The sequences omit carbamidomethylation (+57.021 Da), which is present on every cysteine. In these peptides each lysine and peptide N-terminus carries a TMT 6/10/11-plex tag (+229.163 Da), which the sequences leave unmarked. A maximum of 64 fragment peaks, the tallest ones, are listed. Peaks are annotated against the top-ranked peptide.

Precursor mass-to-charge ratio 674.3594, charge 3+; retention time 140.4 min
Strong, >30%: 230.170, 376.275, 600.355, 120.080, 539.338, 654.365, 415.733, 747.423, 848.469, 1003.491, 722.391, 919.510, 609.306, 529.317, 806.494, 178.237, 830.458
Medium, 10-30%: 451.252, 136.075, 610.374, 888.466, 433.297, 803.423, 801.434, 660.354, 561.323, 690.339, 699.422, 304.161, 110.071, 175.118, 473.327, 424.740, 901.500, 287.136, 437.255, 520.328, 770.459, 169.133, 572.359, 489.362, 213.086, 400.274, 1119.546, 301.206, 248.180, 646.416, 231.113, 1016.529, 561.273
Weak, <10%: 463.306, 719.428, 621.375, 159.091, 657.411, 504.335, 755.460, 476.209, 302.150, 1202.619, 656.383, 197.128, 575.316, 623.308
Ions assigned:
y1 +K	376.275
y2 +Y	539.338
y3 +D	654.365
y4 +F	801.434
y5 +S	888.466
y6 +D	1003.491
b1 +A	301.206
b2 +V	400.274
b3 +E	529.317
b4 +A	600.355
b5 +F	747.423
b6 +T	848.469
b7 +A	919.510
b6-H2O	830.458
b7-H2O	901.500
b10-H2O	1202.619
a4	572.359
a5	719.428
imm F	120.080
imm Y	136.075
whole tag	230.170
Candidates: {"AVEAFTAVDSFDYK": "near certain"}
Mods: only the fixed ones | Calculated mass: 2020.0559 Da | Protein match: Parvalbumin alpha (PVALB, P80079) | Species: Felis catus

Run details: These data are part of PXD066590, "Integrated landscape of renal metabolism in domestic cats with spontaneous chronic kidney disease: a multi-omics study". Origin (species): Felis catus. Sample details: material: kidney cortex. The enzyme used for digestion was trypsin. Mass spectrometer used: Orbitrap Fusion Lumos.